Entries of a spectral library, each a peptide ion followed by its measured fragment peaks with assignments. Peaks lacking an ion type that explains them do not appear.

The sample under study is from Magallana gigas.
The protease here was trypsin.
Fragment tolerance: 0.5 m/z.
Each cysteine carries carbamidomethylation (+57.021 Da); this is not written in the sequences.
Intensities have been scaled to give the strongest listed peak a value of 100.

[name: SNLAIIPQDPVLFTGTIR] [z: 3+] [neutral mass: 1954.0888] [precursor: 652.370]
m/z  интенсивность  отнесение
446.37  6  y_4
499.31  12  b_5
500.28  4  b_5 iso1
502.46  4  y_9++
547.25  3  y_5
595.44  9  b_6-NH3
612.40  27  b_6
613.46  6  b_6 iso1
631.59  9  b_12++
663.61  17  y_12-H2O++
672.59  100  y_12++
694.40  8  y_6
695.47  3  y_6 iso1
729.11  65  y_13++
785.65  5  y_14++
807.51  5  y_7
808.56  3  y_7 iso1
1003.66  3  y_9
How sure: very high